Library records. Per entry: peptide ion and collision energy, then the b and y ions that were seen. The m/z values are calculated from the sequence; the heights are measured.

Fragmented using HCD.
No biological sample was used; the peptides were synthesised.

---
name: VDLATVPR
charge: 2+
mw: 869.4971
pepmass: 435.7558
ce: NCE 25
peakList:
  - [175.1190, 3, "y(1)"]
  - [215.1026, 51, "b(2)"]
  - [272.1717, 16, "y(2)"]
  - [328.1867, 29, "b(3)"]
  - [328.7081, 8, "y(6)^2"]
  - [371.2401, 15, "y(3)"]
  - [399.2238, 6, "b(4)"]
  - [472.2878, 100, "y(4)"]
  - [500.2715, 1, "b(5)"]
  - [543.3250, 93, "y(5)"]
  - [656.4090, 66, "y(6)"]
  - [771.4359, 37, "y(7)"]

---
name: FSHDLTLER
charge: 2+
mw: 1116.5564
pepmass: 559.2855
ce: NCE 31
peakList:
  - [175.1190, 12, "y(1)"]
  - [235.1077, 3, "b(2)"]
  - [304.1616, 2, "y(2)"]
  - [372.1666, 7, "b(3)"]
  - [417.2456, 5, "y(3)"]
  - [442.2352, 100, "y(7)^2"]
  - [485.7513, 37, "y(8)^2"]
  - [487.1936, 9, "b(4)"]
  - [518.2933, 18, "y(4)"]
  - [600.2776, 3, "b(5)"]
  - [631.3774, 31, "y(5)"]
  - [701.3253, 2, "b(6)"]
  - [746.4043, 66, "y(6)"]
  - [883.4632, 15, "y(7)"]
  - [970.4952, 5, "y(8)"]

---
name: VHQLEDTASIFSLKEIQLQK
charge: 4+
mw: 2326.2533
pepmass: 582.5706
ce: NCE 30
peakList:
  - [147.1128, 14, "y(1)"]
  - [237.1346, 23, "b(2)"]
  - [275.1714, 6, "y(2)"]
  - [304.1635, 5, "b(5)^2"]
  - [365.1932, 26, "b(3)"]
  - [412.2009, 17, "b(7)^2"]
  - [443.7715, 9, "y(7)^2"]
  - [478.2773, 22, "b(4)"]
  - [500.3135, 4, "y(8)^2"]
  - [516.3140, 5, "y(4)"]
  - [543.8295, 23, "y(9)^2"]
  - [607.3198, 16, "b(5)"]
  - [617.3637, 98, "y(10)^2"]
  - [629.3981, 5, "y(5)"]
  - [673.9058, 32, "y(11)^2"]
  - [717.4218, 100, "y(12)^2"]
  - [722.3468, 24, "b(6)"]
  - [752.9403, 49, "y(13)^2"]
  - [758.4407, 18, "y(6)"]
  - [803.4642, 11, "y(14)^2"]
  - [823.3945, 23, "b(7)"]
  - [860.9776, 15, "y(15)^2"]
  - [886.5356, 19, "y(7)"]
  - [894.4316, 6, "b(8)"]
  - [981.4636, 5, "b(9)"]
  - [999.6197, 4, "y(8)"]
  - [1086.6517, 10, "y(9)"]
  - [1233.7201, 6, "y(10)"]